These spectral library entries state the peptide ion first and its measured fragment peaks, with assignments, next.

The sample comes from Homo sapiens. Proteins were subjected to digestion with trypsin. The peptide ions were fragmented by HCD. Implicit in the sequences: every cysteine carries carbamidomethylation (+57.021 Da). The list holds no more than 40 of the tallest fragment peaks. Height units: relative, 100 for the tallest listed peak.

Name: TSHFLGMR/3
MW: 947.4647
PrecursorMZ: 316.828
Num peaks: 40
110.071 36 H immonium
113.071 9
116.071 7
120.081 45 F immonium
129.066 15
130.050 18
147.077 11
152.082 8
158.092 14 y_1-NH3
167.092 7
170.118 18
175.119 43 y_1
179.092 12
188.127 8
195.087 9
197.103 11 internal SH-CO
207.087 14 internal SH-H2O
208.071 23
212.984 8
213.992 65
225.098 88 internal SH
254.138 10
255.990 73
271.013 9
272.022 33
279.655 12
281.149 56
284.008 15
290.125 11
306.159 17 y_2
308.135 12 b_3-H2O
326.144 15 b_3
328.144 11
346.153 14 y_3-NH3
363.180 90 y_3
372.165 30 internal SHF
380.701 14 y_6 2+
424.215 11 y_7 2+
476.265 47 y_4
623.332 100 y_5
Confidence in the match: very strong, 99%